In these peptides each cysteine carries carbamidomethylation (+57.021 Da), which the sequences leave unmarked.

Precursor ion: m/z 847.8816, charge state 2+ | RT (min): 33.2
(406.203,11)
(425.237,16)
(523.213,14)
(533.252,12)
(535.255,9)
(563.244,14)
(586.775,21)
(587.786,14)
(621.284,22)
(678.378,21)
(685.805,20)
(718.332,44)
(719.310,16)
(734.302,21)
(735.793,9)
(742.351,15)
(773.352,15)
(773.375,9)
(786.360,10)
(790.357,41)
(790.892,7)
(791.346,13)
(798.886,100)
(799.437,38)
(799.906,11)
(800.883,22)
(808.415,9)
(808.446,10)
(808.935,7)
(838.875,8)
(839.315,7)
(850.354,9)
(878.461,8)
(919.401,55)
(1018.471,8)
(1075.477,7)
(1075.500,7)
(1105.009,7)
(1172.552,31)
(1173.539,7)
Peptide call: LLES(+79.97)PGVEAGEGEAEK
Match confidence: 99%
PTMs: phosphorylation on S4
Elemental formula: C68H112N17O31P
Backbone bonds with an ion: 8 of 15
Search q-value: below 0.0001
Protein match: Phostensin (PPP1R18, Q6NYC8)
Location: 365-380
Species: Homo sapiens
Measured neutral mass: 1693.749 Da
Residues the ladder does not order: L2-S4, G10-E11, G12-K16
Assignments: 533.25 [y5] | 719.31 [y7] | 790.36 [y8] | 919.40 [y9] | 1018.47 [y10] | 1075.50 [y11] | 1172.55 [y12] | 586.78 [y12²⁺] | 791.35 [y15²⁺] | 523.21 [b4] | 621.28 [y13-H3PO4²⁺] | 685.81 [y14-H3PO4²⁺] | 742.35 [y15-H3PO4²⁺] | 425.24 [b4-H3PO4] | 678.38 [b7-H3PO4] | 878.46 [b9-H3PO4] | 798.89 [p-H3PO4²⁺] | 838.88 [p-H2O²⁺]

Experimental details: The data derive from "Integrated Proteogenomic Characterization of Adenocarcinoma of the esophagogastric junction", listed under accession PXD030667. Sampled organism(s): Homo sapiens. Proteogenomic study of adenocarcinoma of the esophagogastric junction (AEG), profiling the proteome and phosphoproteome of tumor tissues and paired normal adjacent tissues from 103 untreated patients. Tumor versus normal differences and proteomic subtypes of tumors were examined. Protease used: trypsin. These spectra were measured on autoflex.